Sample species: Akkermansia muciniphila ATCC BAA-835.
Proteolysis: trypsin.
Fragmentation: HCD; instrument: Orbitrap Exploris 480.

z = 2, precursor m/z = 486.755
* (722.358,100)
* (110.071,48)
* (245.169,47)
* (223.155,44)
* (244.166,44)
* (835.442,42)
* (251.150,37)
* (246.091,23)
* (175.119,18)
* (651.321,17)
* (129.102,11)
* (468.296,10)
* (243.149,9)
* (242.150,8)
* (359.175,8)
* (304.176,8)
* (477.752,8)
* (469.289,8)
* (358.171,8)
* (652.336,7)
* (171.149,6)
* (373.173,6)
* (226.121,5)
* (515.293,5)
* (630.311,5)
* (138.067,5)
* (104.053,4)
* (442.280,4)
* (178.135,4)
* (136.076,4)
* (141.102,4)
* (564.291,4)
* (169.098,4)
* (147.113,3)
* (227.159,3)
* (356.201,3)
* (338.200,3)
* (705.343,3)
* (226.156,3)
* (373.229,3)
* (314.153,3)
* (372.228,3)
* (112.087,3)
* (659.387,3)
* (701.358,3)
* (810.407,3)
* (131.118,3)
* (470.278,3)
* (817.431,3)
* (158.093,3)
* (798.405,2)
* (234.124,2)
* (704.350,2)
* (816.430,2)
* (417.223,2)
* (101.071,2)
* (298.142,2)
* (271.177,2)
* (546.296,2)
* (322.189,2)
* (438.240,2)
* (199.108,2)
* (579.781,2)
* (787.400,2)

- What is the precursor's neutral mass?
  971.495 Da [(m/z − 1.00728) × 2].

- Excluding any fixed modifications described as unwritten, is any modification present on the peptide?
  The answer is no.

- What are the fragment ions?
  y1 +R at 175.119 | y4 +QGG at 417.223 | y5 +F at 564.291 | y6 +S at 651.321 | y7 +A at 722.358 | y8 +L at 835.442 | b2 +HL at 251.150 | b3 +A at 322.189 | y1-NH3 at 158.093 | y7-H2O at 704.350 | y8-H2O at 817.431 | b3-H2O at 304.176 | a2 at 223.155 | precursor-H2O 2+ at 477.752 | immonium Q at 101.071 | immonium H at 110.071 | immonium R-NH3 at 112.087

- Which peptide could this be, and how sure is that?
  1. HLASFQGGR, 99%

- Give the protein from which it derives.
  Histidinol-phosphatase (Amuc_1427, B2UKX6), residues 252 to 260.

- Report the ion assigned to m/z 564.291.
  The ion at m/z 564.291 is y5, corresponding to the last 5 residues (FQGGR), charge 1+.